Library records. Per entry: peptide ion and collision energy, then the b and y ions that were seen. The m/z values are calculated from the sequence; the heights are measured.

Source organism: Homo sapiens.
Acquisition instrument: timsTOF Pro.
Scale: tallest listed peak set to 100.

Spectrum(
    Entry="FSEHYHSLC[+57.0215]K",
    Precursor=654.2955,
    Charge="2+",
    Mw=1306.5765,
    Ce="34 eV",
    peaks=[(307.14,81,"y2"),(420.23,41,"y3"),(501.21,75,"b4"),(507.26,100,"y4"),(644.32,25,"y5"),(664.27,41,"b5"),(801.33,52,"b6"),(807.38,50,"y6"),(888.36,22,"b7"),(944.44,37,"y7"),(1073.48,28,"y8")]
)

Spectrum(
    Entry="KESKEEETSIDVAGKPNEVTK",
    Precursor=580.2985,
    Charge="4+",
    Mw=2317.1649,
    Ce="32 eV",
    peaks=[(248.16,25,"y2"),(258.14,22,"b2"),(344.19,19,"y6²⁺"),(345.18,8,"b3"),(347.23,21,"y3"),(366.18,23,"b6²⁺"),(436.75,29,"y8²⁺"),(472.26,14,"y9²⁺"),(473.27,40,"b4"),(476.27,14,"y4"),(481.23,9,"b8²⁺"),(521.80,21,"y10²⁺"),(524.74,17,"b9²⁺"),(579.31,60,"y11²⁺"),(581.29,25,"b10²⁺"),(590.31,19,"y5"),(602.31,4,"b5"),(635.85,25,"y12²⁺"),(638.80,30,"b11²⁺"),(679.37,23,"y13²⁺"),(687.37,100,"y6"),(688.33,18,"b12²⁺"),(729.89,19,"y14²⁺"),(731.36,22,"b6"),(794.41,12,"y15²⁺"),(815.46,15,"y7"),(858.94,14,"y16²⁺"),(860.40,36,"b7"),(872.48,27,"y8"),(923.46,19,"y17²⁺"),(943.52,31,"y9"),(961.45,24,"b8"),(987.50,14,"y18²⁺"),(1042.59,8,"y10"),(1048.48,7,"b9"),(1157.62,3,"y11"),(1276.59,11,"b11"),(1375.66,17,"b12")]
)

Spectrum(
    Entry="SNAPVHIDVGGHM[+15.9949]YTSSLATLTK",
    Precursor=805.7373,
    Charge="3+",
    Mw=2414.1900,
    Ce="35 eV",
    peaks=[(202.08,97,"b2"),(273.12,95,"b3"),(462.29,27,"y4"),(469.24,78,"b5"),(533.33,40,"y5"),(666.31,98,"b13²⁺"),(719.38,32,"b7"),(733.45,53,"y7"),(747.84,66,"b14²⁺"),(791.40,30,"y15²⁺"),(798.37,26,"b15²⁺"),(820.48,58,"y8"),(834.41,12,"b8"),(885.40,100,"b17²⁺"),(921.53,22,"y9"),(941.94,10,"b18²⁺"),(973.99,41,"y18²⁺"),(977.46,29,"b19²⁺"),(1072.05,54,"y20²⁺"),(1084.59,14,"y10"),(1107.56,23,"y21²⁺")]
)

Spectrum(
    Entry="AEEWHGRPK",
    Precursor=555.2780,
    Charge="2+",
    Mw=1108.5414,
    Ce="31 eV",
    peaks=[(330.13,23,"b3"),(457.29,60,"y4"),(516.21,30,"b4"),(594.35,100,"y5"),(653.27,12,"b5"),(780.43,21,"y6"),(909.47,21,"y7")]
)

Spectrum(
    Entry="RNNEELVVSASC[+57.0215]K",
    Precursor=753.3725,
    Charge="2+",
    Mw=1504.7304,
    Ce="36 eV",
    peaks=[(307.14,50,"y2"),(394.18,92,"y3"),(465.21,29,"y4"),(514.24,38,"b4"),(552.24,33,"y5"),(643.28,81,"b5"),(651.31,100,"y6"),(750.38,45,"y7"),(855.43,49,"b7"),(954.50,30,"b8"),(1041.53,58,"b9"),(1112.57,49,"b10"),(1199.60,40,"b11"),(1359.63,12,"b12")]
)

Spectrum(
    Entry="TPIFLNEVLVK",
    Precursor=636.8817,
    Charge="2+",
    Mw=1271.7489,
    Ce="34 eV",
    peaks=[(199.11,65,"b2"),(312.19,100,"b3"),(359.27,58,"y3"),(458.33,23,"y4"),(459.26,61,"b4"),(572.34,48,"b5"),(587.38,52,"y5"),(686.39,71,"b6"),(701.42,82,"y6"),(814.50,82,"y7"),(815.43,40,"b7"),(914.50,36,"b8"),(961.57,93,"y8"),(1027.58,20,"b9"),(1074.66,60,"y9")]
)

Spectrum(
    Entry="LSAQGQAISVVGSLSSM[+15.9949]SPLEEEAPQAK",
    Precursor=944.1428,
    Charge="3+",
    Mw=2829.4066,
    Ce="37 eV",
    peaks=[(346.21,44,"y3"),(400.22,7,"b4"),(443.26,60,"y4"),(457.24,42,"b5"),(514.30,34,"y5"),(556.29,92,"y10²⁺"),(585.30,100,"b6"),(599.80,49,"y11²⁺"),(643.34,59,"y6"),(656.34,40,"b7"),(716.83,37,"y13²⁺"),(760.35,42,"y14²⁺"),(769.42,31,"b8"),(772.38,42,"y7"),(856.45,38,"b9"),(888.92,9,"y17²⁺"),(901.43,41,"y8"),(938.45,60,"y18²⁺"),(955.52,32,"b10"),(1014.51,15,"y9"),(1031.50,33,"y20²⁺"),(1054.59,42,"b11"),(1111.56,19,"y10"),(1111.61,22,"b12"),(1198.59,15,"y11"),(1198.64,22,"b13"),(1311.73,22,"b14"),(1345.63,24,"y12"),(1398.76,19,"b15")]
)

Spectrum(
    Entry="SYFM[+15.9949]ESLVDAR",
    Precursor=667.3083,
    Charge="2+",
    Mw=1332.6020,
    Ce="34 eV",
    peaks=[(246.16,47,"y2"),(251.10,60,"b2"),(361.18,33,"y3"),(398.17,44,"b3"),(460.25,15,"y4"),(545.21,43,"b4"),(573.34,82,"y5"),(660.37,100,"y6"),(674.25,20,"b5"),(789.41,44,"y7"),(874.37,49,"b7"),(936.45,53,"y8"),(1083.51,26,"y9")]
)

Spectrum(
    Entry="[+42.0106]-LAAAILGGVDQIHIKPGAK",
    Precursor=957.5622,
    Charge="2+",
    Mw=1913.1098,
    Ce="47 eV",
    peaks=[(227.14,23,"b2"),(298.18,36,"b3"),(369.21,100,"b4"),(372.22,38,"y4"),(482.30,20,"b5"),(500.32,39,"y5"),(595.38,38,"b6"),(613.40,23,"y6"),(652.40,22,"b7"),(709.42,16,"b8"),(750.46,25,"y7"),(808.49,14,"b9"),(863.55,11,"y8"),(923.52,19,"b10"),(991.60,14,"y9"),(1051.58,14,"b11"),(1106.63,11,"y10"),(1205.70,9,"y11"),(1262.72,4,"y12"),(1319.74,19,"y13"),(1414.81,11,"b14"),(1432.83,17,"y14"),(1542.90,8,"b15"),(1545.91,5,"y15")]
)

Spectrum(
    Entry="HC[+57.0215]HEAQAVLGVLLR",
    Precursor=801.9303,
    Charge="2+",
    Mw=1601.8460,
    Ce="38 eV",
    peaks=[(288.20,58,"y2"),(298.10,68,"b2"),(401.29,53,"y3"),(435.16,41,"b3"),(500.36,21,"y4"),(557.38,90,"y5"),(564.20,99,"b4"),(635.24,100,"b5"),(670.46,25,"y6"),(763.29,69,"b6"),(769.53,21,"y7"),(834.33,26,"b7"),(840.57,76,"y8"),(933.40,38,"b8"),(968.63,58,"y9"),(1039.66,60,"y10"),(1046.48,36,"b9"),(1103.51,9,"b10"),(1168.70,9,"y11"),(1202.57,37,"b11"),(1305.76,63,"y12"),(1428.74,35,"b13"),(1465.79,29,"y13")]
)